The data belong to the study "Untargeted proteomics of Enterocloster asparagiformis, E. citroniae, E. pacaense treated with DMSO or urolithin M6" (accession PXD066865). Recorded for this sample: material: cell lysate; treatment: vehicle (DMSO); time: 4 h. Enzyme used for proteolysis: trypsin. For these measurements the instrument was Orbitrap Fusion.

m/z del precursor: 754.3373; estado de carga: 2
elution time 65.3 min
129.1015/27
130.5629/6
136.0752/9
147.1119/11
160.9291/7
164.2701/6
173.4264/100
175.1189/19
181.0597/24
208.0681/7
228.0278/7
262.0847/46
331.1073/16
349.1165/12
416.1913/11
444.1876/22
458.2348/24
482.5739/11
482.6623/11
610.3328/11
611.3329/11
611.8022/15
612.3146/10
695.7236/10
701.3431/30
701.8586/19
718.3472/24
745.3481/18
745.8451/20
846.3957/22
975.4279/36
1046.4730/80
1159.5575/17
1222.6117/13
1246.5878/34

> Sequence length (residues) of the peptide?
Length: 13 residues.

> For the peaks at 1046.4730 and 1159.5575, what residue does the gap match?
Gap 113.0845: leucine or isoleucine (L/I), residue mass 113.0841.

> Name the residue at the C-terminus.
The residue is arginine (R).

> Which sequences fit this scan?
1) NM(+15.99)SIAEQAEEVDR (99%)

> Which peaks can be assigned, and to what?
175.1189 y1; 262.0847 b2; 331.1073 b3-H2O; 349.1165 b3; 444.1876 b4-H2O; 846.3957 y7; 975.4279 y8; 1046.4730 y9; 1159.5575 y10; 1246.5878 y11